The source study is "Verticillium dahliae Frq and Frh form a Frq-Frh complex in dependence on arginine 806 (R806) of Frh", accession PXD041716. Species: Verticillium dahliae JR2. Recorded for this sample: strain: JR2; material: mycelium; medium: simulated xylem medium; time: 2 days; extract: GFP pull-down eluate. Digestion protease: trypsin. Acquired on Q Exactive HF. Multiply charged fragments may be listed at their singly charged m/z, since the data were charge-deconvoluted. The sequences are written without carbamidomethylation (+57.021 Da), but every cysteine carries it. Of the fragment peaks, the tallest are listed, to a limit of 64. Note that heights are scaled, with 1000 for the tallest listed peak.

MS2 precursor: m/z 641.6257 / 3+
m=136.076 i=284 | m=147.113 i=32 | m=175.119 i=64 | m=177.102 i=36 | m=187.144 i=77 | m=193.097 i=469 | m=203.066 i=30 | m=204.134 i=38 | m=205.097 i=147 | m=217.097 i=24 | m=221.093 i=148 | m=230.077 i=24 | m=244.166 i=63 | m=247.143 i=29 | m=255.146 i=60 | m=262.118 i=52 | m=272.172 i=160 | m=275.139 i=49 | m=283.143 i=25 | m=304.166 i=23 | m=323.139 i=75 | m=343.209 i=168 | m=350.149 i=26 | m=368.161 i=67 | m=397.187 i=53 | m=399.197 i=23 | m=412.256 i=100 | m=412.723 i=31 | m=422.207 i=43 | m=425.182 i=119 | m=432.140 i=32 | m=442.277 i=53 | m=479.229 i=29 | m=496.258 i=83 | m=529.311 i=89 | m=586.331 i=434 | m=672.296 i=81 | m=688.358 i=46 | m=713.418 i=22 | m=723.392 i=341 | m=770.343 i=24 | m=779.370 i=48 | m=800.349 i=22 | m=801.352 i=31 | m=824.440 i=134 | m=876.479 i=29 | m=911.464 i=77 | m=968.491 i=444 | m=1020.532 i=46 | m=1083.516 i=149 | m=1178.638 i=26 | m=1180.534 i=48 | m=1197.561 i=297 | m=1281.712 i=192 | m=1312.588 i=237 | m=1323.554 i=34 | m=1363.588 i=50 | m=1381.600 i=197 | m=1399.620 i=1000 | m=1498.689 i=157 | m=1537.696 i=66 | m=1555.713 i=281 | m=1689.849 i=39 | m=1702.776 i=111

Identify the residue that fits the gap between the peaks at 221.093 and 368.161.
The step is 147.068; phenylalanine (F) has residue mass 147.068 and matches it.

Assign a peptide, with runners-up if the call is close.
GYFGVSDNDGSTHGSVAPR - near certain, 99%

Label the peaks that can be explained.
175.119 y1
272.172 y2
343.209 y3
442.277 y4
529.311 y5
586.331 y6
723.392 y7
824.440 y8
412.723 y8++
911.464 y9
968.491 y10
1083.516 y11
1197.561 y12
1312.588 y13
1399.620 y14
1498.689 y15
1555.713 y16
1702.776 y17
221.093 b2
368.161 b3
425.182 b4
255.146 y2-NH3
1180.534 y12-NH3
1381.600 y14-H2O
1537.696 y16-H2O
350.149 b3-H2O
193.097 a2
397.187 a4
177.102 int(FG-CO)
203.066 int(SD)
205.097 int(FG)
230.077 int(DN)
304.166 int(FGV)
432.140 int(SDND)
136.076 immonium Y

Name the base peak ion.
The ion y14 accounts for m/z 1399.620: the last 14 residues (SDNDGSTHGSVAPR), charge 1+.

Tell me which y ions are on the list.
y1, y2, y3, y4, y5, y6, y7, y8, y9, y10, y11, y12, y13, y14, y15, y16 and y17.

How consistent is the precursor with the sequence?
m/z calculated: 641.6258. Resulting error: -0.1 ppm.

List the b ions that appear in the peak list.
b2, b3 and b4.